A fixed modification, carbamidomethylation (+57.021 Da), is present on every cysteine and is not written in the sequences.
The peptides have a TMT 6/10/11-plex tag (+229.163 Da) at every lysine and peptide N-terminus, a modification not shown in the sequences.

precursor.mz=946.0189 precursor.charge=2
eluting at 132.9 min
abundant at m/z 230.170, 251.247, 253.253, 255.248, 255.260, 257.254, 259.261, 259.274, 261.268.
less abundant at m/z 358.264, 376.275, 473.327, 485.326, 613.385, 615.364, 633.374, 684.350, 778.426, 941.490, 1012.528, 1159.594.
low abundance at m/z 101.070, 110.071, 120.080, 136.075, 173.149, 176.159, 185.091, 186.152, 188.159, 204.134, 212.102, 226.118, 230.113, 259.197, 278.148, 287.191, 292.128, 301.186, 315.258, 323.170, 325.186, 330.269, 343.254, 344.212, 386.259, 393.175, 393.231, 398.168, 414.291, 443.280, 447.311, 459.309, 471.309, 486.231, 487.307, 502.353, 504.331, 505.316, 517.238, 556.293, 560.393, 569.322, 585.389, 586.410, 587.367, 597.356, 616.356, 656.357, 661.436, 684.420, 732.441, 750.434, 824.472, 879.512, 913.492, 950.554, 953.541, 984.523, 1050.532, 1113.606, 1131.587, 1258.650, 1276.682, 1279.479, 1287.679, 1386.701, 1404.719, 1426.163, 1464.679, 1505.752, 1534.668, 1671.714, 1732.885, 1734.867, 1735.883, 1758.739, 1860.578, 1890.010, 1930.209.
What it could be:
  GVTQYYAFVQEK (confidence 0.99)
Theoretical neutral mass: 1890.0293 Da | Precursor error: -3.2 ppm | Matched intensity: 35% | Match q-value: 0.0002 | Neutral mass: 1890.023 Da | Order not fixed by the main ion series: none
Annotated peaks: [(101.07, "imm Q"), (120.08, "imm F"), (136.08, "imm Y"), (230.17, "whole tag"), (259.20, "a1"), (287.19, "b1"), (358.26, "a2"), (376.28, "y1"), (386.26, "b2"), (393.18, "int(TQY)"), (398.17, "int(YYA)"), (459.31, "a3"), (487.31, "b3"), (505.32, "y2"), (587.37, "a4"), (597.36, "b4-H2O"), (615.36, "b4"), (633.37, "y3"), (732.44, "y4"), (750.43, "a5"), (778.43, "b5"), (879.51, "y5"), (913.49, "a6"), (941.49, "b6"), (950.55, "y6"), (1012.53, "b7"), (1113.61, "y7"), (1159.59, "b8"), (1276.68, "y8"), (1404.72, "y9")]
Further peaks fit a co-eluting peptide: LAAQPNIYETIAK (2+), giving b2 414.29, y2 447.31, b3 485.33, y3 560.39, b4 613.39, y6 953.54

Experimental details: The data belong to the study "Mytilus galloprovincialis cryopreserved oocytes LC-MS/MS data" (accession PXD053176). Organism: Mytilus galloprovincialis. Conditions of this sample: material: oocytes; multiplexed conditions: seawater control, DMSO 1.5 M, ethylene glycol 1.5 M, each cryoprotectant with flash freezing or monitored slow freezing; fraction: 5. The peptides result from digestion with trypsin. These spectra were measured on LTQ Orbitrap Elite.